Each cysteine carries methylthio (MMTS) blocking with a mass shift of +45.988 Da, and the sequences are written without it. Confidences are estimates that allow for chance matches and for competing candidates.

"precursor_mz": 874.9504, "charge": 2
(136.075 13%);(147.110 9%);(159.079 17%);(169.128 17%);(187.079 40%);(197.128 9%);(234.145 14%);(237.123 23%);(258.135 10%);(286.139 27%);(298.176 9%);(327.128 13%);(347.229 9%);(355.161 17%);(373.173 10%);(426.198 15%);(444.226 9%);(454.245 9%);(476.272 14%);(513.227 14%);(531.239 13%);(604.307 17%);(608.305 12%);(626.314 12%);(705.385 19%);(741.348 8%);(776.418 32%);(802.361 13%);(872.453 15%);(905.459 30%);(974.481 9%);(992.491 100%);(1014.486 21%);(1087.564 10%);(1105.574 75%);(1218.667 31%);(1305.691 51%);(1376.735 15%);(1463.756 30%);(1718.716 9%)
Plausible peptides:
#1 DAVSASLLSEATQELSK - firm, 99%
PTMs: none | Molecular formula: C73H125N19O30 | Precursor mass error: +1.3 ppm | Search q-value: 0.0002 | Protein: Macrophage migration inhibitory factor (MIF, A0AAD8FX15) | Protein positions: 13-29 | Observed mass: 1747.886 Da
Fragment matches:
147.110 y(1)
159.079 a(2)
234.145 y(2)
286.139 b(3)
347.229 y(3)
355.161 b(4)-H2O
373.173 b(4)
426.198 b(5)-H2O
444.226 y(8)-H2O++
476.272 y(4)
513.227 b(6)-H2O
531.239 b(6)
626.314 b(7)-H2O
705.385 y(6)
776.418 y(7)
905.459 y(8)
974.481 y(9)-H2O
992.491 y(9)
1087.564 y(10)-H2O
1105.574 y(10)
1218.667 y(11)
1305.691 y(12)
1376.735 y(13)
1463.756 y(14)

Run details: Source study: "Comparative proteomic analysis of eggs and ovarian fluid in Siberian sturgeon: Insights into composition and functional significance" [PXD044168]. The sample was sourced from Acipenser baerii. Digestion protease: trypsin. Instrument of acquisition: Orbitrap Exploris 480.